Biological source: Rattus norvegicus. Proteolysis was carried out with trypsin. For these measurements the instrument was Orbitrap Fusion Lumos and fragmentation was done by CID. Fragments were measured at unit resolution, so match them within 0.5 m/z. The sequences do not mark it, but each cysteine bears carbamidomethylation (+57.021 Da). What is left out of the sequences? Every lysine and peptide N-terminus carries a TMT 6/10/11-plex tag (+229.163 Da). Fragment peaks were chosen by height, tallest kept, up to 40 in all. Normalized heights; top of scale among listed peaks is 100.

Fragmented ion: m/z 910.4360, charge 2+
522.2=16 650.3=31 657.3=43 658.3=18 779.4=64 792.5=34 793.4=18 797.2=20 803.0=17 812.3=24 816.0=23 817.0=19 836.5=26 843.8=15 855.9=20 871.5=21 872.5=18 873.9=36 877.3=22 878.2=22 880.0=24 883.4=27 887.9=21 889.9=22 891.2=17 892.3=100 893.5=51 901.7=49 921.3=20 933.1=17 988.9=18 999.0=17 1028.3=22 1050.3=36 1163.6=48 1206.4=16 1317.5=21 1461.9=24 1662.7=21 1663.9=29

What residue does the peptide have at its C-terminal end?
Arginine, R.

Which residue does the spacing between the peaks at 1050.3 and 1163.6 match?
Peak-to-peak difference 113.3; matches leucine or isoleucine (L/I), residue mass 113.1.

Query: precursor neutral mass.
Evaluating 2 × (m/z − 1.00728) gives 1818.857 Da.

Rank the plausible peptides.
EANLLEECEQAER, probability 99%

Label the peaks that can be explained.
  657.3 b4
  658.3 b4 13C
  792.5 y6
  793.4 y6 13C
  871.5 a6
  901.7 parent-H2O²⁺
  921.3 y7
  1028.3 b7
  1050.3 y8
  1163.6 y9
  1317.5 b9

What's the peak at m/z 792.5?
The peak at m/z 792.5 is assigned to y6, which represents the last 6 residues (CEQAER), charge 1+.

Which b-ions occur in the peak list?
b4, b7 and b9.

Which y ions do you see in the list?
y6, y7, y8 and y9.